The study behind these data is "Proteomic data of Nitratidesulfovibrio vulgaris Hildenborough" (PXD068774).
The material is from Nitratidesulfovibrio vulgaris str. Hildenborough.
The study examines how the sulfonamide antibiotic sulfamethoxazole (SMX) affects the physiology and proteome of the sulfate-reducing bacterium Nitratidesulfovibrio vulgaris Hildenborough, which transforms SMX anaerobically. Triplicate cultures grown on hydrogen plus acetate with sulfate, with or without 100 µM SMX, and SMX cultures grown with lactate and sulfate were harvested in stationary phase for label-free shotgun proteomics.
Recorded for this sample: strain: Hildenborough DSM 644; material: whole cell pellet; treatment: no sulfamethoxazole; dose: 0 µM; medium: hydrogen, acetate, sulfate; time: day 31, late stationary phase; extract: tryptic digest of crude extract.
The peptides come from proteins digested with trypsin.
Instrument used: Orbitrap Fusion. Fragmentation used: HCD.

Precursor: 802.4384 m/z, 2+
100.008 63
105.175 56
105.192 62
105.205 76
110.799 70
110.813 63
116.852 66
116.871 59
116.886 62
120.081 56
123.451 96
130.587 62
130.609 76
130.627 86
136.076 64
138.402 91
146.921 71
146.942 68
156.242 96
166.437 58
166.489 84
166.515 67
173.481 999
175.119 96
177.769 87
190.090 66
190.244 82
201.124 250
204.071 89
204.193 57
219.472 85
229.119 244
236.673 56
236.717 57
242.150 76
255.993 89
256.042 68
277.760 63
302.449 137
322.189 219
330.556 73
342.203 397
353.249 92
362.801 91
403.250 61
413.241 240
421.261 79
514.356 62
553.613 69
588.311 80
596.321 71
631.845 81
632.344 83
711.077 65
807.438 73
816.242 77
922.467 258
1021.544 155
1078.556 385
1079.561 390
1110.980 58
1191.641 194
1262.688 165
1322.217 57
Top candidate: DLLALGVDKDIEFR, 99%
Modifications: none
Elemental formula: C72H118N18O23
Monoisotopic mass: 1602.8617 Da
Precursor error: +0.3 ppm
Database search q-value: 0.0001
Source protein: Uncharacterized protein (DVU_1880, Q72AW0)
Location: 100-113
Protein's organism: Nitratidesulfovibrio vulgaris
Precursor neutral mass: 1602.862 Da
Order not shown by the fragments: D1-L2, K9-E12
Ions assigned:
- immonium F, 120.081
- y1, 175.119
- a2, 201.124
- b2, 229.119
- int(ALG), 242.150
- y2, 322.189
- b3, 342.203
- b4, 413.241
- y10^2+, 596.321
- y11^2+, 631.845
- y11^2+ isotope, 632.344
- y6, 807.438
- y7, 922.467
- y8, 1021.544
- y9, 1078.556
- y9 isotope, 1079.561
- y10, 1191.641
- y11, 1262.688